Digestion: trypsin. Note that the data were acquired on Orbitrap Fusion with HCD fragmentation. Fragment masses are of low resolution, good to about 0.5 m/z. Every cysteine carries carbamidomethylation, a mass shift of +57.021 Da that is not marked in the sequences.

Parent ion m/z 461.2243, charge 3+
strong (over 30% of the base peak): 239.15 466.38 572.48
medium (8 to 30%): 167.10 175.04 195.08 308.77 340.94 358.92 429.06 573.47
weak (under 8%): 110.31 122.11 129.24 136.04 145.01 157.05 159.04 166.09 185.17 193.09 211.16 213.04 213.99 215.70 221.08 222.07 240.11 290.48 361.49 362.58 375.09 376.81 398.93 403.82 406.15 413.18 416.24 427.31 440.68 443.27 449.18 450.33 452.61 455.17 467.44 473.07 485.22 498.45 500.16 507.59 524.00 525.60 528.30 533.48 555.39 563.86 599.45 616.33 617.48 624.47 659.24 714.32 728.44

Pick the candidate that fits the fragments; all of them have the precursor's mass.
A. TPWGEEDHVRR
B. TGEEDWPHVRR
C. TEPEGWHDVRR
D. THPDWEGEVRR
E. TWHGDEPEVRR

Answer: D (THPDWEGEVRR).

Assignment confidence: 0.99
Interpreted peaks: 159.04 -> W immonium, 175.04 -> y1, 239.15 -> b2, 308.77 -> y5++, 466.38 -> y7++, 572.48 -> y9++, 616.33 -> y5